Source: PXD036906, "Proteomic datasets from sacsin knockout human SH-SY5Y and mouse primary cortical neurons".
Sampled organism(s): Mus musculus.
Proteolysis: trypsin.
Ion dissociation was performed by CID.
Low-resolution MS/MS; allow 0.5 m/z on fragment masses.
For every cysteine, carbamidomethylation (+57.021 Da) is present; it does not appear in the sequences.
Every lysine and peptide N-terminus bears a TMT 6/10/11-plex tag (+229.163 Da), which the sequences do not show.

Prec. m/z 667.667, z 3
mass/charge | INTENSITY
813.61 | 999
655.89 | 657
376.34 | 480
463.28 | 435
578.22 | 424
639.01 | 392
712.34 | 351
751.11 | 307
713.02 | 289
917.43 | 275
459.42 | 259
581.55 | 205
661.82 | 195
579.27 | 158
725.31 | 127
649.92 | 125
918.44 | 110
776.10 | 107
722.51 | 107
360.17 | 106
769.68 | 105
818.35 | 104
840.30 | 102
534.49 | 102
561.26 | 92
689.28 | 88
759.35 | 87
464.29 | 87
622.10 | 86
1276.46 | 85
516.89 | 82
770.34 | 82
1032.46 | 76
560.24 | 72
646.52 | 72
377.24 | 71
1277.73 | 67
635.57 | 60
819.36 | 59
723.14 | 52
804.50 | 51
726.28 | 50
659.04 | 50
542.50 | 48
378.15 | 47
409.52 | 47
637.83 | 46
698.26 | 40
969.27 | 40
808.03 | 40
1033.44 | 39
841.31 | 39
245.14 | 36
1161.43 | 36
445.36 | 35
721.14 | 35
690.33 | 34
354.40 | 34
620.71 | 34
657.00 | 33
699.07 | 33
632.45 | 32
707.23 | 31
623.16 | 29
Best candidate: SMIQEVDEDFDSK (prob. 0.99)
Modified residues: only the fixed ones
Molecular formula: C80[13C]8H139N17[15N]2O31S
Matched intensity: 65%
Bond coverage: 10 of 12
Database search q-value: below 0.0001
Observed mass: 1999.979 Da
Residues whose order the peaks leave open: S1-I3
Identified fragments:
376.34,y1+
463.28,y2+
578.22,y3+
725.31,y4+
840.30,y5+
969.27,y6+
561.26,b3+
689.28,b4+
818.35,b5+
917.43,b6+
459.42,b6++
1032.46,b7+
516.89,b7++
1161.43,b8+
581.55,b8++
1276.46,b9+
639.01,b9++
712.34,b10++
769.68,b11++
813.61,b12++
560.24,y3-H2O+
661.82,p-H2O+++
377.24,y1+ iso1
464.29,y2+ iso1
579.27,y3+ iso1
690.33,b4+ iso1
726.28,y4+ iso1
819.36,b5+ iso1
841.31,y5+ iso1
918.44,b6+ iso1
1033.44,b7+ iso1